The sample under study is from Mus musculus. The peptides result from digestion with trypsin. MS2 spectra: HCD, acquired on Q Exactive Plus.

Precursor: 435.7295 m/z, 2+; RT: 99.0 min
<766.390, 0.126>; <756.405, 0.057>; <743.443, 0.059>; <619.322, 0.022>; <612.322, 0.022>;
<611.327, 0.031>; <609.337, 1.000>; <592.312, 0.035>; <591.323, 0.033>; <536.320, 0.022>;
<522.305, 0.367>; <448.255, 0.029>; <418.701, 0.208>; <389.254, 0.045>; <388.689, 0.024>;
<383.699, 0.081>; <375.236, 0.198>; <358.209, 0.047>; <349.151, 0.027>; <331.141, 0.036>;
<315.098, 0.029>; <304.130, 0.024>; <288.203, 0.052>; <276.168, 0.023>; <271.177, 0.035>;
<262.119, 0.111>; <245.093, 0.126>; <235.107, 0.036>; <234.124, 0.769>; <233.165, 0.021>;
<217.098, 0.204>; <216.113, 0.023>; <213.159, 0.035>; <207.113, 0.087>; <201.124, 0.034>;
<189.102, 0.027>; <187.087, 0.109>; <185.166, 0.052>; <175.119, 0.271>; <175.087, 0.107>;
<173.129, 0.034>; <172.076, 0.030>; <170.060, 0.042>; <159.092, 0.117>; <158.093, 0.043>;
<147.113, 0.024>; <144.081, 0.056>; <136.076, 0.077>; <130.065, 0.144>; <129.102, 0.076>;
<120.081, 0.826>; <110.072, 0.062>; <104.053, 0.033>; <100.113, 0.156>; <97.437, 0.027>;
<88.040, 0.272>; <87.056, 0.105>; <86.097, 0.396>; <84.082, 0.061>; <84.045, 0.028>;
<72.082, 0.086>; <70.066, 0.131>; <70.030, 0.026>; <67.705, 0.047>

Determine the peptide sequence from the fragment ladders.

The precursor sits at m/z 435.7295 with charge 2+, so the neutral mass is 869.444 Da.

Beginning at water plus a proton (19.018), read the y ions from the C-terminus:
y1 175.119: +156.101 = R
y2 288.203: +113.084 = L/I
y3 375.236: +87.033 = S
y4 522.305: +147.069 = F
y5 609.337: +87.032 = S
y6 756.405: +147.068 = F
From: last y ion; to: whole peptide (MH+); difference: 114.05 = N

b-ion series, N-terminus onward, starting at 1.007 (a proton):
b2 262.119: +261.112 = possibly F + N
b3 349.151: +87.032 = S

The peptide matched here is NFSFSLR; its mass is calculated as 869.440 Da. The steps do not tell L from I, so the letters chosen there are not shown by the ladders.

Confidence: 0.99
Annotated peaks:
m/z 86.097: L/I immonium
m/z 87.056: a1
m/z 120.081: F immonium
m/z 158.093: y1-NH3
m/z 173.129: internal SL-CO
m/z 175.119: y1
m/z 201.124: internal SL
m/z 207.113: internal FS-CO
m/z 217.098: internal FS-H2O
m/z 234.124: a2
m/z 235.107: internal FS
m/z 245.093: b2-NH3
m/z 262.119: b2
m/z 271.177: y2-NH3
m/z 288.203: y2
m/z 331.141: b3-H2O
m/z 349.151: b3
m/z 358.209: y3-NH3
m/z 375.236: y3
m/z 522.305: y4
m/z 591.323: y5-H2O
m/z 592.312: y5-NH3
m/z 609.337: y5
m/z 756.405: y6